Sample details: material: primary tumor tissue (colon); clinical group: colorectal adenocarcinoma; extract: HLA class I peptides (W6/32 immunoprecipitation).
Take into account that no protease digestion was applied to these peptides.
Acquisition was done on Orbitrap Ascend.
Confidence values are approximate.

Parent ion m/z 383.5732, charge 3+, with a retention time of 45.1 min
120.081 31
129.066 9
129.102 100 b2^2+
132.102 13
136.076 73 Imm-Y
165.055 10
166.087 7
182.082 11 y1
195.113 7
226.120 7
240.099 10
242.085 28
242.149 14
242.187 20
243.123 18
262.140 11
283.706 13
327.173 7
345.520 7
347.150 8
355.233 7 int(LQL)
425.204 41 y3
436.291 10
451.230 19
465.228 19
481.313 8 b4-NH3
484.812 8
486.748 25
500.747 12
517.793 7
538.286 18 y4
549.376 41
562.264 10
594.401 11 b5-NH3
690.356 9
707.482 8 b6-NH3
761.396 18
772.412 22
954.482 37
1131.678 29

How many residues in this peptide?
Number of residues: 9.

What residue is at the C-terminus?
Y, that is, tyrosine.

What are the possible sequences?
KKLQLIKDY
Match confidence: 0.99

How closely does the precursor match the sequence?
The error is +1.1 ppm relative to the theoretical m/z of 383.5728.

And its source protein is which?
14-3-3 protein theta (YWHAQ, P27348), residues 74 to 82.

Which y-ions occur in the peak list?
y1, y3 and y4.